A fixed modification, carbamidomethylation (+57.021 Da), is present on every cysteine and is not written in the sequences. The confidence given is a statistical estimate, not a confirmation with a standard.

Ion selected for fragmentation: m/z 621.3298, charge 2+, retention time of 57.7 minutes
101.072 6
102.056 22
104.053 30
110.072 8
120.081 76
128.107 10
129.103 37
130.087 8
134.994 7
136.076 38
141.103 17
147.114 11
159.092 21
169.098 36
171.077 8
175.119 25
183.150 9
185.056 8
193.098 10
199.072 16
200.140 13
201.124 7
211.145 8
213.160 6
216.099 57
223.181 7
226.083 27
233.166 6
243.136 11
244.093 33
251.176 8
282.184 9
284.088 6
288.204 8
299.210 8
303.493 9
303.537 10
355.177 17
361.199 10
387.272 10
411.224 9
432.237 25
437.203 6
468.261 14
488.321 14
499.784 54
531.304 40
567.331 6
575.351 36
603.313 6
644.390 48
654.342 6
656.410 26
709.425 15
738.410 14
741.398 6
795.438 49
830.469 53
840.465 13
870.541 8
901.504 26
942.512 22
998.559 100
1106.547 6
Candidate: NEPAWLVAWR
How sure: 99%
Other contenders: none
PTMs: none; Cleavages seen: 8 of 9; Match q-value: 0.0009; Source protein: Fe-S cluster assembly protein SufD (sufD, A0ABT6TEN9); Observed mass: 1240.645 Da
Fragment ions: 998.559 y8; 216.099 a2; 499.784 y8++; 830.469 y6; 644.390 y5; 531.304 y4; 169.098 internal PA; 244.093 b2; 226.083 b2-H2O; 901.504 y7; 175.119 y1; 432.237 y3; 102.056 E immonium; 159.092 W immonium; 141.103 internal PA-CO; 355.177 internal PAW; 468.261 internal PAWL; 361.199 y2; 567.331 internal PAWLV; 213.160 internal LV

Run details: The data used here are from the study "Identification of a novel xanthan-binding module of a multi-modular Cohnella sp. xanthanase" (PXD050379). The sample is from Cohnella sp. A xanthan-degrading Cohnella sp. isolate from spoiled food thickener was grown on LB, glucose mineral medium or xanthan mineral medium. Culture supernatant secretomes (three biological replicates per medium) were compared by label-free proteomics to find xanthan-induced enzymes, leading to the xanthanase CspXan9 and its novel CBM66 xanthan-binding module. Sample conditions: strain: 56 VKM B-36720; genome: JAZDQE000000000; material: culture supernatant (secretome); extract: in-gel tryptic digest. Enzymatic digestion was performed using trypsin. Spectra were acquired by HCD fragmentation; the instrument was Q Exactive HF.